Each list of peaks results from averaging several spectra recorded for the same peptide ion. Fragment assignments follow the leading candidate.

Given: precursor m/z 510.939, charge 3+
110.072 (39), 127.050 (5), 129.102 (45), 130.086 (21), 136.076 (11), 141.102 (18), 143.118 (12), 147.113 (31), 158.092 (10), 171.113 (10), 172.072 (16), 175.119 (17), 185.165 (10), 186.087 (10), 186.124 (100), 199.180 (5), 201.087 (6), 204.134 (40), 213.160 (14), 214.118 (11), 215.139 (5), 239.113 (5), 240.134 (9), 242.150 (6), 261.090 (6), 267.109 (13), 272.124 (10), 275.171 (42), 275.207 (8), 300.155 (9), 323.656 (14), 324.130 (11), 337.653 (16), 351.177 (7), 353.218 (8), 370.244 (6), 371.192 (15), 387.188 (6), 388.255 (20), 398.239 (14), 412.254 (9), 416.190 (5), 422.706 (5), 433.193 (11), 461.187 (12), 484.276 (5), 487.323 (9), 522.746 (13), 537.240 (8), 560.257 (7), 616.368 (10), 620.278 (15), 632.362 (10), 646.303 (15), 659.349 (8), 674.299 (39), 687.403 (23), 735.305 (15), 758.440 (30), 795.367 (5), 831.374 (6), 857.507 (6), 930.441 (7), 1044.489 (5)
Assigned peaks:
mz,ion
147.113,y1 +K
204.134,y2 +G
275.171,y3 +A
388.255,y4 +I
487.323,y5 +V
616.368,y6 +E
687.403,y7 +A
758.440,y8 +A
857.507,y9 +V
659.349,y13(2+)
214.118,b2 +[Carbamidomethyl]-GV
351.177,b3 +H
537.240,b5 +EG
674.299,b6 +H
337.653,b6(2+)
387.188,b7(2+) +V
422.706,b8(2+) +A
1044.489,b10 +AE
522.746,b10(2+)
129.102,y1-18
130.086,y1-17
370.244,y4-18
186.124,a2
646.303,a6
143.118,VA-28 internal
171.113,VA internal
185.165,VI-28 internal
201.087,AE internal
213.160,VI internal
239.113,HE-28 internal
242.150,VAA internal
267.109,HE internal
272.124,AAE internal
300.155,AEV internal
324.130,HEG internal
371.192,VAAE internal
461.187,HEGH internal
110.072,immonium H
Candidate peptides:
1) [Carbamidomethyl]-GVHEGHVAAEVIAGK: strong
Modifications: carbamidomethylation on the N-terminus | Theoretical neutral mass: 1529.7950 Da | Share of listed intensity explained: 73% | Taxon: Escherichia coli | Residues the ladder does not order: G1-V2, E4-G5

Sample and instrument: Biological source: Escherichia coli. Fragment ions were generated by HCD.